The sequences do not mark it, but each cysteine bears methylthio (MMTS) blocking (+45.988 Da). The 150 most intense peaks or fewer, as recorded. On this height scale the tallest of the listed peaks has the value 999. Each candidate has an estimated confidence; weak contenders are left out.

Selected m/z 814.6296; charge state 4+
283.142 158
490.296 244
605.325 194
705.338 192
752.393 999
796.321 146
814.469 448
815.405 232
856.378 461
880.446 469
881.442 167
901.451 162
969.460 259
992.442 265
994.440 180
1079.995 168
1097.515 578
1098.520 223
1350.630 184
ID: LGSPDRDDIQQNSEYKDYNHQFDITTR, strong, 90%
Formula: C138H207N41O51; Calculated mass: 3254.4865 Da; Precursor error: +0.9 ppm; Protein: Elongator complex protein 4 (ELP4, Q02884); Position in protein: 220-246; Protein's organism: Saccharomyces cerevisiae; Neutral mass: 3254.489 Da
Ion assignments: 490.296 y4+ | 605.325 y5+ | 705.338 y11++ | 752.393 y6+ | 856.378 b8+ | 880.446 y7+ | 881.442 y7+ isotope | 969.460 b9+ | 1079.995 y17++ | 1097.515 b10+ | 1098.520 b10+ isotope

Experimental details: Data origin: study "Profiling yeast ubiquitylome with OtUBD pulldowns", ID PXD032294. Sample organism: Saccharomyces cerevisiae. The sample: material: whole cell lysate, affinity pulldown eluate; medium: YPD; time: mid-exponential phase. For digestion, trypsin was used. Run on Q Exactive.